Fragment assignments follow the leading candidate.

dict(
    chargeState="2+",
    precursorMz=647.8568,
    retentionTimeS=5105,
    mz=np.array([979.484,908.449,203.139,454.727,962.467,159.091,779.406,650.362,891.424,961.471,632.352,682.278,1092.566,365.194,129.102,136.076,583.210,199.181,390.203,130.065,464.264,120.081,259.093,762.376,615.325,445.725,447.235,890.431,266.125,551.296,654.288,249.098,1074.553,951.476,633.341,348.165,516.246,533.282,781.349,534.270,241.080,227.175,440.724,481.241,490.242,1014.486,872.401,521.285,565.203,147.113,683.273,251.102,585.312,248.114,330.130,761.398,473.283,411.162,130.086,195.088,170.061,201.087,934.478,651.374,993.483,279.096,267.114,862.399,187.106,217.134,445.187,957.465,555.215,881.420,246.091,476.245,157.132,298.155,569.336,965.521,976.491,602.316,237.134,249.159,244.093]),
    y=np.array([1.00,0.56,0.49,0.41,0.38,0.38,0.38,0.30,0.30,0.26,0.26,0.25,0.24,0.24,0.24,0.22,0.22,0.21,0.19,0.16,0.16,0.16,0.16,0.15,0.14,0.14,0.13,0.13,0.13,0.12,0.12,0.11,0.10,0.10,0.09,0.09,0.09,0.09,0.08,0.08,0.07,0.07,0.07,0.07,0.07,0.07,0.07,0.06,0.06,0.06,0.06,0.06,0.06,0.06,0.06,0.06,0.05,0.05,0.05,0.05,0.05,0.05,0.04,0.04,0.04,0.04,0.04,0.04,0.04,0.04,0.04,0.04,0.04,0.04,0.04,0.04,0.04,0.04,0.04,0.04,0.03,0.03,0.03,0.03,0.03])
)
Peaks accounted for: 187.11 int(VS) | 199.18 int(LL-CO) | 201.09 int(EA) | 203.14 y2 | 227.18 int(LL) | 237.13 int(HV) | 241.08 int(EE-H2O) | 248.11 b2-H2O | 249.10 b2-NH3 | 259.09 int(EE) | 266.13 b2 | 330.13 int(EEA) | 348.17 b3-NH3 | 365.19 b3 | 390.20 b7^2+ | 445.73 b8-H2O^2+ | 447.24 b4-NH3 | 454.73 b8^2+ | 464.26 b4 | 481.24 b9-H2O^2+ | 490.24 b9^2+ | 533.28 b5-H2O | 534.27 b5-NH3 | 551.30 b5 | 632.35 b6-H2O | 633.34 b6-NH3 | 650.36 b6 | 761.40 b7-H2O | 762.38 b7-NH3 | 779.41 b7 | 890.43 b8-H2O | 891.42 b8-NH3 | 908.45 b8 | 961.47 b9-H2O | 962.47 b9-NH3 | 979.48 b9 | 1074.55 b10-H2O | 1092.57 b10
Interpretation: QHVVSVEEALLA 0.99
PTMs: none | Monoisotopic mass: 1293.6929 Da | Intensity explained: 66% | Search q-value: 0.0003 | From protein: Thrombospondin-1 (THBS1, P07996) | Specificity: one end was not made by the enzyme

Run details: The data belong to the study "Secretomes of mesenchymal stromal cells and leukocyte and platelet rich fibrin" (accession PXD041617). Species of origin: Homo sapiens. Sample conditions: material: L-PRF conditioned medium; extract: conditioned medium, 3 kDa ultrafiltration. The protein sample was treated with trypsin for digestion. Which instrument and fragmentation? LTQ Orbitrap Elite and HCD.